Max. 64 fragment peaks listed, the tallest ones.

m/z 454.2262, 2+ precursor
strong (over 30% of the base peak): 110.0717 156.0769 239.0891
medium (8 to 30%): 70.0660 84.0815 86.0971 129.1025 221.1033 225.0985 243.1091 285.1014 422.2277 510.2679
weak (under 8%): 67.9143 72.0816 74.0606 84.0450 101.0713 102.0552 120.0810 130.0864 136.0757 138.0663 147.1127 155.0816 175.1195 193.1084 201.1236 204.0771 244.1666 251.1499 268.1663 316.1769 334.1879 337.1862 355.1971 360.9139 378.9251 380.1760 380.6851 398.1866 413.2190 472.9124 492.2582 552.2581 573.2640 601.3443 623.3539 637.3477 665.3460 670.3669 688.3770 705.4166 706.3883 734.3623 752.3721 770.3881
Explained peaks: 156.0769: y1, 243.1091: y2, 413.2190: y4, 510.2679: y5, 623.3539: y6, 770.3881: y7, 285.1014: b2, 398.1866: b3, 552.2581: b5, 665.3460: b6, 752.3721: b7, 138.0663: y1-H2O, 225.0985: y2-H2O, 492.2582: y5-H2O, 706.3883: y7-CH4SO, 221.1033: b2-CH4SO, 334.1879: b3-CH4SO, 380.1760: b3-H2O, 601.3443: b6-CH4SO, 688.3770: b7-CH4SO, 734.3623: b7-H2O, 637.3477: a6, 422.2277: p-CH4SO++, 155.0816: internal PG, 201.1236: internal LS, 268.1663: internal LPG, 355.1971: internal PGLS, 70.0660: immonium P, 86.0971: immonium L/I, 110.0717: immonium H
Likeliest peptide: HM[+15.9949]LPGLSH [99%]
Mods: oxidation on M2
Monoisotopic mass: 906.4382 Da
Mass error: -0.4 ppm
Explained intensity: 58%
Backbone bonds with an ion: 7 of 7
Species: Homo sapiens
Neutral mass: 906.438 Da
Specificity: one end was not made by the enzyme
Residues whose order the peaks leave open: none

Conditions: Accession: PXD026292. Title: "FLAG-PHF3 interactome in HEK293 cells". Source species: Homo sapiens. Sample conditions: strain: HEK293T; material: cells (anti-FLAG immunoprecipitate); time: 48 h after transfection. The digestion used trypsin. Mass spectrometer Q Exactive, fragmentation HCD.